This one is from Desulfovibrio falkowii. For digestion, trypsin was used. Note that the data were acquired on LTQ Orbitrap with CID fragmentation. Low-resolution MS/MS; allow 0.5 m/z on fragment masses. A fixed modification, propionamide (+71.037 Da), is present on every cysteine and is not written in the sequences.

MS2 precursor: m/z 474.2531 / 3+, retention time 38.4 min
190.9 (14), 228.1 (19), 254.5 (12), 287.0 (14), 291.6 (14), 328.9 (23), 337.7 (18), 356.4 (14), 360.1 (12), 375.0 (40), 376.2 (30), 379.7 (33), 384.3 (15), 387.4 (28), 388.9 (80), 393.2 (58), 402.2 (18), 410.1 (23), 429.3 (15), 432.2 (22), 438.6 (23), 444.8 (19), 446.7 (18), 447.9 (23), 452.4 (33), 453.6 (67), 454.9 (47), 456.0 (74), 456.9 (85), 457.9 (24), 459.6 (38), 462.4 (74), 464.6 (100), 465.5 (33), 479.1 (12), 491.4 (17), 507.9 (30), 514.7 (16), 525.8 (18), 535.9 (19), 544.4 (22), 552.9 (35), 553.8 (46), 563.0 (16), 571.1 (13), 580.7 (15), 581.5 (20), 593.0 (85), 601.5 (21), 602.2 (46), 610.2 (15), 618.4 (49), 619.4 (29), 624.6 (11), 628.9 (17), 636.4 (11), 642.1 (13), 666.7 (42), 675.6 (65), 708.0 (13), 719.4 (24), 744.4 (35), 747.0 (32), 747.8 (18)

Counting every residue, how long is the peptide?
Residues: 12.

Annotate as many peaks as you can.
618.4 [y5+]; 602.2 [y10++]; 675.6 [y11++]; 375.0 [b3+]; 287.0 [b5++]; 337.7 [b6++]; 402.2 [b7++]; 581.5 [b10++]; 190.9 [a2+]

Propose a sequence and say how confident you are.
* AFRTPTEEQTLK (0.95)